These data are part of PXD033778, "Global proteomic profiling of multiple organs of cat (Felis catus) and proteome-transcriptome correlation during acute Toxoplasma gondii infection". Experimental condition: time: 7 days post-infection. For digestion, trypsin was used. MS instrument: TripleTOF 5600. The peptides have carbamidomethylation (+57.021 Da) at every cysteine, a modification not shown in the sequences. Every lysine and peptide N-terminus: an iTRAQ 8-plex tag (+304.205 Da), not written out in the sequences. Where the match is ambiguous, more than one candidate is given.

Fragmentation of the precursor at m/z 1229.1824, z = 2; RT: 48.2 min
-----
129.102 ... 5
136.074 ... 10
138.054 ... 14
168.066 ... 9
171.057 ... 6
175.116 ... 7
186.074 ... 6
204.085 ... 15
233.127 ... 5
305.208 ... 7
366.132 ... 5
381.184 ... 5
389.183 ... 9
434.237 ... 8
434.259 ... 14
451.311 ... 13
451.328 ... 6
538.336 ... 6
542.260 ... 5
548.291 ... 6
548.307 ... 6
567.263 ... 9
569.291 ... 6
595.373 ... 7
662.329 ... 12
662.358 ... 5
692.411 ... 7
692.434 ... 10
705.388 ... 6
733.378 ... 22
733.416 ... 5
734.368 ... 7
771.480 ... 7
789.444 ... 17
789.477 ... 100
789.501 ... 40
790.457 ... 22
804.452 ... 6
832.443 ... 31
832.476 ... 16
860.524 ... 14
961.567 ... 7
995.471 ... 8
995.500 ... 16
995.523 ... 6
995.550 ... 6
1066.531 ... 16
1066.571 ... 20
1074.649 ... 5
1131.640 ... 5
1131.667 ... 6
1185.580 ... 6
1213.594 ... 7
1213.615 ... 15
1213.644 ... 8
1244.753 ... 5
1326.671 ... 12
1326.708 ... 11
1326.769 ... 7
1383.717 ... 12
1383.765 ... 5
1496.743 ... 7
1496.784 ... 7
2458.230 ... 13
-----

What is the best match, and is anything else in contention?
{"ENNAVYAFLGLTAPPGSK": "99%"}

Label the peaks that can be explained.
- 136.074: imm(Y)
- 434.259: b1
- 451.311: y1
- 548.291: b2
- 595.373: y3
- 662.329: b3
- 692.434: y4
- 733.378: b4
- 771.480: y5-18
- 789.477: y5
- 804.452: y13-18(2+)
- 832.443: b5
- 860.524: y6
- 961.567: y7
- 995.500: b6
- 1066.531: b7
- 1074.649: y8
- 1131.667: y9
- 1213.615: b8
- 1244.753: y10
- 1326.708: b9
- 1383.717: b10
- 1496.784: b11

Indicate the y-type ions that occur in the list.
y1, y3, y4, y5, y6, y7, y8, y9 and y10.

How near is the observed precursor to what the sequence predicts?
-0.9 ppm, based on a calculated m/z of 1229.1835.

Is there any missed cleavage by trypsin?
Zero.